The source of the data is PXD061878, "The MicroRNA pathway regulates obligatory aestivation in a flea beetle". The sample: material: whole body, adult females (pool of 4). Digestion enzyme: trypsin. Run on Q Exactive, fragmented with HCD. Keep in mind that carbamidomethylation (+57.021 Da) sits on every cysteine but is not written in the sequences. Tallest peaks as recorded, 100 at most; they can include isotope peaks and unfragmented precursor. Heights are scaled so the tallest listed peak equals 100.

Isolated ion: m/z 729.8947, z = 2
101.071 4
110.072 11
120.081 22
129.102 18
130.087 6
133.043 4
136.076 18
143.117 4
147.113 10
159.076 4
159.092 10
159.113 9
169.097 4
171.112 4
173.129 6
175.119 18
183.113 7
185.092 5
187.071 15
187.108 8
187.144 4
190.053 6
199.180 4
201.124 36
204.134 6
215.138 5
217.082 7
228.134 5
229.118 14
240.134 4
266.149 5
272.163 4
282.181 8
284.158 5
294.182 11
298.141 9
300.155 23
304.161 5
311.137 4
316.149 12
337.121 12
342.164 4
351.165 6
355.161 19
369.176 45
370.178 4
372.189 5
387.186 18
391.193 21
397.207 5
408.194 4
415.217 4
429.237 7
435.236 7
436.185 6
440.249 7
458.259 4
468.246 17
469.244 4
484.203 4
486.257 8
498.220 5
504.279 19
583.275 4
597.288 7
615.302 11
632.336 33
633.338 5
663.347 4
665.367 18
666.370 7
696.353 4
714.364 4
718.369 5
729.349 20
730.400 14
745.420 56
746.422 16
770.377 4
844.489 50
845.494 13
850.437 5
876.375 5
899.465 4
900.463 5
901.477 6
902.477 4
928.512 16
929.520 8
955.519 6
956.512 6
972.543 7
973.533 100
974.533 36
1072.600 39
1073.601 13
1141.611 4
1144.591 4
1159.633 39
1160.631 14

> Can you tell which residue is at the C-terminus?
Arginine, symbol R.

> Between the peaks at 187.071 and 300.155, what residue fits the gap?
It works out to 113.084, which fits leucine or isoleucine (L/I) (residue mass 113.084).

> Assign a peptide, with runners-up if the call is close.
#1 ADLSVQ[Deamidated]VIQLSER - almost certain, 99%

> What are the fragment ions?
175.12 -> y1 +R, 304.16 -> y2 +E, 391.19 -> y3 +S, 504.28 -> y4 +L, 632.34 -> y5 +Q, 745.42 -> y6 +I, 844.49 -> y7 +V, 973.53 -> y8 +Q[Deamidated], 1072.60 -> y9 +V, 1159.63 -> y10 +S, 187.07 -> b2 +AD, 300.16 -> b3 +L, 387.19 -> b4 +S, 486.26 -> b5 +V, 615.30 -> b6 +Q[Deamidated], 714.36 -> b7 +V, 369.18 -> b4-H2O, 468.25 -> b5-H2O, 597.29 -> b6-H2O, 696.35 -> b7-H2O, 159.08 -> a2, 272.16 -> a3, 458.26 -> a5, 159.11 -> int. SV-CO, 169.10 -> int. SV-H2O, 173.13 -> int. LS-CO, 183.11 -> int. LS-H2O, 187.11 -> int. SV, 201.12 -> int. LS, 217.08 -> int. SE, 229.12 -> int. DL, 298.14 -> int. DLS-H2O, 316.15 -> int. DLS, 415.22 -> int. DLSV, 429.24 -> int. LSVQ[Deamidated], 101.07 -> immonium Q, 370.18 -> b4-H2O isotope, 633.34 -> y5 isotope, 746.42 -> y6 isotope, 845.49 -> y7 isotope, 974.53 -> y8 isotope, 1073.60 -> y9 isotope, 1160.63 -> y10 isotope

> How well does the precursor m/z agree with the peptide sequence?
We calculate m/z 729.8936, so the error is +1.6 ppm.

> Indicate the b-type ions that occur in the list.
b2, b3, b4, b5, b6 and b7.

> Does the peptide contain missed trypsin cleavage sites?
No missed sites.